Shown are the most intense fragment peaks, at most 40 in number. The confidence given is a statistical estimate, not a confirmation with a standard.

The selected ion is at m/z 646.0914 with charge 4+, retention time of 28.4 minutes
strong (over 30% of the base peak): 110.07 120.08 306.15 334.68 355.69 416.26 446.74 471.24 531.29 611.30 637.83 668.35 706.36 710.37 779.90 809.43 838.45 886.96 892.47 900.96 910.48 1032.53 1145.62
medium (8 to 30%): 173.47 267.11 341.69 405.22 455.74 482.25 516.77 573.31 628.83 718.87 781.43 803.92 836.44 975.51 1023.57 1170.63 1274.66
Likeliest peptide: [TMT6plex]-HDEVVTLFHELGHGIHDLAGR
Confidence: 0.99
Mods: a TMT 6/10/11-plex tag on the N-terminus | Precursor mass error: -1.4 ppm | Share of listed intensity explained: 97% | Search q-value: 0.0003 | Source protein: Metalloendopeptidase-like protein (CTHT_0036690, G0S7K9) | Protein's organism: Chaetomium thermophilum | Neutral mass: 2580.336 Da | Residues whose order the peaks leave open: H1-D2, L18-R21
Identified fragments:
ion	m/z
b_4	710.37
y_13^2	706.36
y_6	668.35
b_3	611.30
imm(H)	110.07
y_5	531.29
b_6-H2O^2	446.74
y_6^2	334.68
y_14^2	779.90
b_3^2	306.15
y_4	416.26
y_8	838.45
b_4^2	355.69
y_16^2	886.96
b_5	809.43
b_6-H2O	892.47
b_6	910.48
y_10	1032.53
y_12^2	637.83
y_13^3	471.24
b_14^2	900.96
y_11	1145.62
imm(F)	120.08
b_6^2	455.74
y_11^2	573.31
b_10^2	718.87
b_8	1170.63
b_7	1023.57
y_12-H2O^2	628.83
b_5^2	405.22
b_2	482.25
b_12^2	803.92
int HE	267.11
y_9	975.51
y_7	781.43
y_15^2	836.44
y_12	1274.66
y_10^2	516.77

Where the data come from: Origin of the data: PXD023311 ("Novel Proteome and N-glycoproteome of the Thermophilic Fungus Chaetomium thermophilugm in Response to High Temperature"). The origin of the sample is Thermochaetoides thermophila. Sample details: strain: CGMCC 3.17990; material: mycelium; medium: CCM medium; time: 3 days growth; temperature: 30, 50 and 55 °C mixed in one TMT set; fraction: 6. The protease used was trypsin. Note that the data were acquired on Q Exactive Plus with HCD fragmentation.